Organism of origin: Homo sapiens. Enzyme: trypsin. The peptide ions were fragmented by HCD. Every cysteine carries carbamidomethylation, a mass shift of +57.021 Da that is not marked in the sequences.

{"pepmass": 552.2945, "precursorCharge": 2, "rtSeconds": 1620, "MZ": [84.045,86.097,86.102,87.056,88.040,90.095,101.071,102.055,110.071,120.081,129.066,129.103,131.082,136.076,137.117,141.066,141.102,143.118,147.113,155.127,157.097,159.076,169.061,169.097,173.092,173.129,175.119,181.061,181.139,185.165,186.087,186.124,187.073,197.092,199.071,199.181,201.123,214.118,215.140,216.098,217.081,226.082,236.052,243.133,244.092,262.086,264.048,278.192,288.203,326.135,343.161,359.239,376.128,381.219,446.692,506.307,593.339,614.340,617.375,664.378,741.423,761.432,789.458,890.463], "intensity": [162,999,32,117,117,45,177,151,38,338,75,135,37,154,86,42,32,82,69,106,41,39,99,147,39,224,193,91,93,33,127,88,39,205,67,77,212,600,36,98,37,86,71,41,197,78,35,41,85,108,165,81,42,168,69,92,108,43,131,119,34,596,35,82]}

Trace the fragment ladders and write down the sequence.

The precursor appears at m/z 552.2945 with charge 2+; its neutral mass is 1102.574 Da.

With water plus a proton (19.018) as the starting point, the y ladder from the C-terminus reads:
y1 175.119: +156.101 = R
y2 288.203: +113.084 = L/I
y3 359.239: +71.036 = A
y4 506.307: +147.068 = F
y5 593.339: +87.032 = S
y6 664.378: +71.039 = A
y7 761.432: +97.054 = P
y8 890.463: +129.031 = perhaps E
Going from the last y ion to the whole peptide (MH+): 213.12 = tentatively G + R, or N + V, order unknown

b series from the N-terminal end, starting value H+ (1.007):
b2 214.118: +213.111 = tentatively G + R, or N + V, order unknown
b3 343.161: +129.043 = perhaps E

So far the sequence reads [gap 213.111][gap 129.043]PASFALR, with masses in place of the unread parts. L is written for L/I.

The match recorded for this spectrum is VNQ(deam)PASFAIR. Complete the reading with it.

The gap of 213.111 is VN, calculated 213.111.
The gap of 129.043 is Q(deam), calculated 129.043.
Total: 1102.577 Da calculated, 1102.574 Da from the precursor.

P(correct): 99%
Fragment matches: {"86.097": "immonium L/I", "214.118": "b2+", "761.432": "y7+", "120.081": "immonium F", "197.092": "b2-NH3+", "244.092": "int(NQ(deam))", "175.119": "y1+", "381.219": "y7++", "343.161": "b3+", "169.097": "int(PA)", "664.378": "y6+", "87.056": "immonium N", "593.339": "y5+", "326.135": "b3-NH3+", "216.098": "int(NQ(deam)-CO)", "506.307": "y4+", "186.124": "a2+", "288.203": "y2+", "890.463": "y8+", "359.239": "y3+", "141.066": "int(AS-H2O)", "159.076": "int(AS)", "131.082": "int(AS-CO)", "141.102": "int(PA-CO)"}